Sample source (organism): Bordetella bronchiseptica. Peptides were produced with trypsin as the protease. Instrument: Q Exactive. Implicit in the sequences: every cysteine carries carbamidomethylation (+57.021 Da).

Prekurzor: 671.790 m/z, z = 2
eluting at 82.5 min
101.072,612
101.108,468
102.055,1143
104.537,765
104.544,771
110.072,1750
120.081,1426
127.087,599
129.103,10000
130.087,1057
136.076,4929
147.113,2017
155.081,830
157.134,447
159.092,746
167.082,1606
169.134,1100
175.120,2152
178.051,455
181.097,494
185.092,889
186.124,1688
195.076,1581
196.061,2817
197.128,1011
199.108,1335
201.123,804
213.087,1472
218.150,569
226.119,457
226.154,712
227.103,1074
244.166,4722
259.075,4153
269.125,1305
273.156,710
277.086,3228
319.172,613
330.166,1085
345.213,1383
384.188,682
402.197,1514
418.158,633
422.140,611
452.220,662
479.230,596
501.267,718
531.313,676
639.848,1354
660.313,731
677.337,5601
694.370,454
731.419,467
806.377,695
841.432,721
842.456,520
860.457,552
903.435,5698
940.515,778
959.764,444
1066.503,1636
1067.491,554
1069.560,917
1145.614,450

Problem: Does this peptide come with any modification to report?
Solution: Yes, specifically oxidation on M2.

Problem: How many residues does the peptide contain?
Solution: 10 residues long.

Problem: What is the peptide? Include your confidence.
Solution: EM[Oxidation]YPEPQNYR (0.99)

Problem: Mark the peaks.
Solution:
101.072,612 [imm Q]
101.108,468 [unknown]
102.055,1143 [a1]
104.537,765 [unknown]
104.544,771 [unknown]
110.072,1750 [unknown]
120.081,1426 [unknown]
127.087,599 [unknown]
129.103,10000 [unknown]
130.087,1057 [unknown]
136.076,4929 [imm Y]
147.113,2017 [unknown]
155.081,830 [unknown]
157.134,447 [unknown]
159.092,746 [unknown]
167.082,1606 [unknown]
169.134,1100 [unknown]
175.120,2152 [y1]
178.051,455 [unknown]
181.097,494 [unknown]
185.092,889 [unknown]
186.124,1688 [unknown]
195.076,1581 [unknown]
196.061,2817 [unknown]
197.128,1011 [unknown]
199.108,1335 [unknown]
201.123,804 [unknown]
213.087,1472 [b2-CH4SO]
218.150,569 [unknown]
226.119,457 [unknown]
226.154,712 [unknown]
227.103,1074 [unknown]
244.166,4722 [unknown]
259.075,4153 [b2-H2O]
269.125,1305 [unknown]
273.156,710 [unknown]
277.086,3228 [b2]
319.172,613 [unknown]
330.166,1085 [unknown]
345.213,1383 [unknown]
384.188,682 [unknown]
402.197,1514 [unknown]
418.158,633 [unknown]
422.140,611 [b3-H2O]
452.220,662 [y3]
479.230,596 [unknown]
501.267,718 [unknown]
531.313,676 [unknown]
639.848,1354 [unknown]
660.313,731 [y5-NH3]
677.337,5601 [y5]
694.370,454 [unknown]
731.419,467 [unknown]
806.377,695 [y6]
841.432,721 [unknown]
842.456,520 [unknown]
860.457,552 [unknown]
903.435,5698 [y7]
940.515,778 [unknown]
959.764,444 [unknown]
1066.503,1636 [y8]
1067.491,554 [unknown]
1069.560,917 [unknown]
1145.614,450 [unknown]
Apparently also in the isolation window: SGKEVFYSVTPK (2+), giving y1 147.113 | y2 244.166 | b3 273.156 | y3 345.213 | b4 402.197 | b5 501.267 | y5 531.313 | y8 940.515 | y9 1069.560